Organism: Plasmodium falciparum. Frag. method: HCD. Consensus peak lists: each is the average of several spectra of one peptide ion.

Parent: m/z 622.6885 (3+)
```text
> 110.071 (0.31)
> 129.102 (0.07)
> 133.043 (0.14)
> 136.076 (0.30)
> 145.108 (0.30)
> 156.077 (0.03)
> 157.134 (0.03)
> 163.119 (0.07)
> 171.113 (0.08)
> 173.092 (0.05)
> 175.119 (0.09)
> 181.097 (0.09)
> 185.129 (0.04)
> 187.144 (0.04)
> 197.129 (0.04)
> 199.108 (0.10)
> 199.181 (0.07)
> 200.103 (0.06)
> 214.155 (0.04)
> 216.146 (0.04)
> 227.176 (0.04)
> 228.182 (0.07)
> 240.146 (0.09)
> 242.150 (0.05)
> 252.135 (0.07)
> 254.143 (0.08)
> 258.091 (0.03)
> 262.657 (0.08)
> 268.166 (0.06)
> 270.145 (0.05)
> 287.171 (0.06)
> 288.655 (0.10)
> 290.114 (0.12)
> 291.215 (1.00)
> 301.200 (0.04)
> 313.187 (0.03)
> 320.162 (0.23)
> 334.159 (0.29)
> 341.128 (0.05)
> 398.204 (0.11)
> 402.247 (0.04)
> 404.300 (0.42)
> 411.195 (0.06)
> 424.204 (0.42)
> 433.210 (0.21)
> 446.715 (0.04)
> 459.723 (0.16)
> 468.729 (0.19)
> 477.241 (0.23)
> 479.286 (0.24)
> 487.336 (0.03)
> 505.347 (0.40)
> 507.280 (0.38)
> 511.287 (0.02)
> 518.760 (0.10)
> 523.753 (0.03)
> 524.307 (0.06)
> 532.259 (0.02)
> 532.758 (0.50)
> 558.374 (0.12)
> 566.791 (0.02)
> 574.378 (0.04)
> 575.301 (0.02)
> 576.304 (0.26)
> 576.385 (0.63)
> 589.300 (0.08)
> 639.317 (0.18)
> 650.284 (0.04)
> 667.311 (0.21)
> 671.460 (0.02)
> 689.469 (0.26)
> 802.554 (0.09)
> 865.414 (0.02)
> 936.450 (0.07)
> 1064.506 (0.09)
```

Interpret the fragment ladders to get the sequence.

For precursor m/z 622.6885 and charge 3+: neutral mass 1865.044 Da.

y ladder (C-terminus first), start = water + proton (19.018):
y1 291.215: +272.197 = K(+144.10)
y2 404.300: +113.085 = L/I
y3 505.347: +101.047 = T
y4 576.385: +71.038 = A
y5 689.469: +113.084 = L/I
y6 802.554: +113.085 = L/I
The last y ion falls 1063.50 short of MH+, which corresponds to unidentified residues

In the b series, reading runs from the N-terminus and begins at a proton (1.007):
b1 216.146: +215.139 = A with the terminal +144.10
b? 507.280: +291.134 = maybe Q + Y; order not shown
b? 667.311: +160.031 = maybe C + G; order not shown
b? 865.414: +198.103 = maybe P + T; order not shown
b? 936.450: +71.036 = A
b? 1064.506: +128.056 = Q

These singly charged ions give only part of the sequence: (+144.10)-A(291.134 Da)(160.031 Da)(198.103 Da)AQLLATLK(+144.10). Each L may be isoleucine.

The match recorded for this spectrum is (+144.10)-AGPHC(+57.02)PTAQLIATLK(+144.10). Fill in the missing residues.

291.134 = GPH (calculated 291.133)
160.031 = C(+57.02) (calculated 160.031)
198.103 = PT (calculated 198.100)
Whole peptide: calculated 1865.044 Da, measured 1865.044.

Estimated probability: 0.99
Interpreted peaks: 110.07 (immonium H) | 133.04 (immonium C(cam)) | 145.11 (intact tag) | 157.13 (internal-IA-CO) | 171.11 (internal-PT-CO) | 173.09 (internal-TA) | 181.10 (internal-PT-H2O) | 185.13 (internal-IA) | 199.11 (internal-PT) | 199.18 (internal-LI-CO) | 200.10 (internal-AQ) | 214.16 (internal-QL-CO) | 216.15 (b1) | 227.18 (internal-LI) | 242.15 (internal-QL) | 252.14 (internal-PTA-H2O) | 254.14 (b4^2) | 258.09 (internal-C(+57.02)P) | 270.15 (internal-PTA) | 291.22 (y1) | 313.19 (internal-AQL) | 334.16 (b5^2) | 398.20 (internal-PTAQ) | 404.30 (y2) | 424.20 (b7-H2O^2) | 433.21 (b7^2) | 459.72 (b8-H2O^2) | 468.73 (b8^2) | 479.29 (a4) | 487.34 (y3-H2O) | 505.35 (y3) | 507.28 (b4) | 511.29 (internal-PTAQL) | 523.75 (b9-H2O^2) | 532.76 (b9^2) | 558.37 (y4-H2O) | 576.39 (y4) | 589.30 (b10^2) | 639.32 (a5) | 667.31 (b5) | 671.46 (y5-H2O) | 689.47 (y5) | 802.55 (y6) | 865.41 (b7) | 936.45 (b8) | 1064.51 (b9)